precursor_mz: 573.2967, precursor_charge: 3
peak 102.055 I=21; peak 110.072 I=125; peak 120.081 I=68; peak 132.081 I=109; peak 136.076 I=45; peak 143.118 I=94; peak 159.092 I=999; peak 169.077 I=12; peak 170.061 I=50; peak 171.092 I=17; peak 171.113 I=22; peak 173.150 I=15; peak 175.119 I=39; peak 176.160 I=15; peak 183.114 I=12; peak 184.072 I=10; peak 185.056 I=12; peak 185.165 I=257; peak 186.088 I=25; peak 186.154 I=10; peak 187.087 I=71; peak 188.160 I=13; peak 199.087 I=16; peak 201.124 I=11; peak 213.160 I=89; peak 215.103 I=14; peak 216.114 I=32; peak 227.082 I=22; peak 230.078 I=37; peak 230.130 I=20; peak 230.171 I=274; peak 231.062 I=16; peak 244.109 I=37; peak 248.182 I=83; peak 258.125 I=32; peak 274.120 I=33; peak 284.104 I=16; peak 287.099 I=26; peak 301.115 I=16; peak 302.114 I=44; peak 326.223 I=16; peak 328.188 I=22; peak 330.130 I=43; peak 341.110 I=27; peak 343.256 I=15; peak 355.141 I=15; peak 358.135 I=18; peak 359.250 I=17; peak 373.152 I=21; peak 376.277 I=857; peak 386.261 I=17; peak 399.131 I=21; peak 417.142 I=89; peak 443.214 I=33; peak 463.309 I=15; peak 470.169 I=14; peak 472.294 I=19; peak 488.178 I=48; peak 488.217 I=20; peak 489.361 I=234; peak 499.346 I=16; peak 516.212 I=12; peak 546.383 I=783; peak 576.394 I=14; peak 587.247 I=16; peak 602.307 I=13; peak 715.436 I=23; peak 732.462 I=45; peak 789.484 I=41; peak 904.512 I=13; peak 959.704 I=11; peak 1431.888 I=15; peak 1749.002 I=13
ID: IVDDWANDGWGLK[+229.1629]
Estimated confidence: very high, 99%
Modifications: a TMT 6/10/11-plex tag on K13
Mass error: +0.5 ppm
Bonds covered: 9 of 12
From protein: Calnexin (CANX, P27824)
Protein positions: 446-458
Species: Homo sapiens
Precursor neutral mass: 1716.868 Da
Stretches of unproven order: I1-V2, W5-N7
Fragment matches:
| m/z | ion |
|---|---|
| 376.277 | y1 |
| 489.361 | y2 |
| 546.383 | y3 |
| 732.462 | y4 |
| 789.484 | y5 |
| 904.512 | y6 |
| 213.160 | b2 |
| 328.188 | b3 |
| 443.214 | b4 |
| 359.250 | y1-NH3 |
| 715.436 | y4-NH3 |
| 185.165 | a2 |
| 143.118 | int(GL-CO) |
| 171.113 | int(GL) |
| 186.088 | int(AN) |
| 215.103 | int(VD) |
| 216.114 | int(GW-CO) |
| 230.078 | int(ND) |
| 230.130 | int(WA-CO) |
| 231.062 | int(DD) |
| 244.109 | int(GW) |
| 258.125 | int(WA) |
| 274.120 | int(DW-CO) |
| 287.099 | int(NDG) |
| 301.115 | int(AND) |
| 302.114 | int(DW) |
| 330.130 | int(VDD) |
| 358.135 | int(ANDG) |
| 373.152 | int(DWA) |
| 417.142 | int(DDW) |
| 488.178 | int(DDWA) |
| 516.212 | int(VDDW) |
| 159.092 | imm(W) |
| 230.171 | intact tag |

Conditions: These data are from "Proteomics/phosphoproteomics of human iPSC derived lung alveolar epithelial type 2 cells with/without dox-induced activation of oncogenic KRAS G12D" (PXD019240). Species of origin: Homo sapiens. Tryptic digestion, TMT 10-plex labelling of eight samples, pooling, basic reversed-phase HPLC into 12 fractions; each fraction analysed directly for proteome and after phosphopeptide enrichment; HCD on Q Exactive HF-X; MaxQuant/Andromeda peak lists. Conditions of this sample: strain: iPSC line with NKX2-1 GFP and SFTPC tdTomato reporters; material: iPSC-derived alveolar epithelial type 2 cells; genotype: doxycycline-inducible KRAS G12D in AAVS1; extract: whole proteome; tmt mix: doxycycline vs vehicle. Proteins were subjected to digestion with trypsin. Recorded on Q Exactive HF-X. Charge deconvolution was applied to those fragments whose charge was readable.